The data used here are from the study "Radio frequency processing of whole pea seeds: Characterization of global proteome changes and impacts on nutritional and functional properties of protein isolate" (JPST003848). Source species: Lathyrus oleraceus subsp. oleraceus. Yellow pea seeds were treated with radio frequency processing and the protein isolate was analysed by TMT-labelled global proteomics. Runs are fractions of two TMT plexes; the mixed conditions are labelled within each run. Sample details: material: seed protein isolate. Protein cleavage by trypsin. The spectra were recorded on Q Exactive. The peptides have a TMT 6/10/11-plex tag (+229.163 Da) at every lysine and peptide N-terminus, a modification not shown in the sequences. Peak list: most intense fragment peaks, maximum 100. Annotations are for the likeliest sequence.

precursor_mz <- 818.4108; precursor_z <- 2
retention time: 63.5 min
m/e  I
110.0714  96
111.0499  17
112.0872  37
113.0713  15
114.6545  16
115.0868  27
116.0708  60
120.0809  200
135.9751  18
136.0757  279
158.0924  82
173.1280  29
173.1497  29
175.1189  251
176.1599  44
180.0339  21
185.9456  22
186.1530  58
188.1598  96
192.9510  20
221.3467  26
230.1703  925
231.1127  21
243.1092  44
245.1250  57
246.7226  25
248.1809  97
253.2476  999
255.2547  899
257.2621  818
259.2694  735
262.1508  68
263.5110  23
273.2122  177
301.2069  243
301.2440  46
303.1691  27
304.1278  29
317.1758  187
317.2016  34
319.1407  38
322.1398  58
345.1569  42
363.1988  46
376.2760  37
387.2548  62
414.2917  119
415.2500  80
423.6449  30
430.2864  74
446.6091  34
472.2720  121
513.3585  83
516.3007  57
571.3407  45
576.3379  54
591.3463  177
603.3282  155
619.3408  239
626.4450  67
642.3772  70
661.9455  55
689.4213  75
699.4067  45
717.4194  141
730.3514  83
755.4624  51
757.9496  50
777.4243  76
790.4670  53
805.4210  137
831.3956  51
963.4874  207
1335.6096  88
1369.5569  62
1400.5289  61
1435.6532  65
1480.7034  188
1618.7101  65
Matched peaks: y1 +R 175.12, y2 +S 262.15, y3 +T 363.20, y6 +GYF 730.35, y7 +T 831.40, y11 1335.61, b1 +A 301.21, b2 +N 415.25, b3 +G 472.27, b4 +F 619.34, b5 +W 805.42, b7 +TG 963.49, y1-NH3 158.09, y2-NH3 245.13, a1 273.21, a2 387.25, a4 591.35, a5 777.42, int. TGY-H2O 304.13, int. NGF 319.14, int. TGY 322.14, int. WTG 345.16, Imm-R-NH3 112.09, Imm-F 120.08, Imm-Y 136.08, cleaved tag 230.17
Candidate: ANGFWTGYFTSR
ID confidence: firm, 99%
Chemical formula: C74[13C]4H107N18[15N]O20 | Calculated mass: 1634.8044 Da | Mass error: +1.6 ppm | Protein match: Alpha-mannosidase (KIW84_033128, A0A9D4XW30) | Organism: Pisum sativum | Observed mass: 1634.807 Da | Residues whose order the peaks leave open: Y8-F9